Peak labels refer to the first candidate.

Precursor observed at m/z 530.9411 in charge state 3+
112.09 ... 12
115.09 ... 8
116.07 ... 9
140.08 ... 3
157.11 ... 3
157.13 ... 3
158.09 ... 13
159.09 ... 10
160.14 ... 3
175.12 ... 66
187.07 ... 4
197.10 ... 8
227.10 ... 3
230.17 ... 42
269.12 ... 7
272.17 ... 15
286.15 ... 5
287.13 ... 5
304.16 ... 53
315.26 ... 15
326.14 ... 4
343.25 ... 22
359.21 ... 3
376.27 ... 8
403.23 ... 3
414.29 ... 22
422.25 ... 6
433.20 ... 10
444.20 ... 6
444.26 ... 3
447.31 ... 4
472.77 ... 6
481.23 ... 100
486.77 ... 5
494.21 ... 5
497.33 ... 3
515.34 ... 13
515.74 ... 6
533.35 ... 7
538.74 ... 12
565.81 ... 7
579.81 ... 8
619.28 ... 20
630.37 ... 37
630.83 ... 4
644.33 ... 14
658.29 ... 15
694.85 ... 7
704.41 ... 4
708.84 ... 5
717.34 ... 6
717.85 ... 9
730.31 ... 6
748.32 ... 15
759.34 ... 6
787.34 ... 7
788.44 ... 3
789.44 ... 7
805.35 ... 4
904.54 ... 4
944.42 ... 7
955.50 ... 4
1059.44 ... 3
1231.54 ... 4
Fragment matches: {"481.23": "y7 2+", "175.12": "y1", "304.16": "y2", "230.17": "tag ion", "630.37": "b4", "343.25": "b1", "414.29": "b2", "619.28": "y4", "315.26": "a1", "748.32": "y5", "644.33": "b9 2+", "158.09": "y1-NH3", "515.34": "b3", "538.74": "y8 2+", "112.09": "immonium R-NH3", "433.20": "y3", "159.09": "immonium W", "579.81": "b8 2+", "944.42": "y7-NH3", "730.31": "y5-H2O", "444.20": "y6-NH3 2+", "422.25": "b6 2+", "708.84": "b10 2+", "287.13": "y2-NH3", "286.15": "y2-H2O", "486.77": "b7 2+", "955.50": "b7-NH3", "1231.54": "y10-NH3", "497.33": "b3-H2O", "1059.44": "y8-NH3", "157.11": "y1-H2O"}
Call: [TMT6plex]-IATN[Deamidated]GREWEER [confident]
Modified residues: a TMT 6/10/11-plex tag on the N-terminus and deamidation on N4
Precursor mass error: +0.9 ppm
Bond coverage: 9 of 10
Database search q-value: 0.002
Observed mass: 1589.801 Da
Order not fixed by the main ion series: G5-R6

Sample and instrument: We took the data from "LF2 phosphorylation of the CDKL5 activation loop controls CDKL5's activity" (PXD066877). The sample was prepared from Chlamydomonas reinhardtii. Sample details: method: TMT 6-plex, Q Exactive Plus. Digestion: trypsin. Fragmentation was carried out by HCD.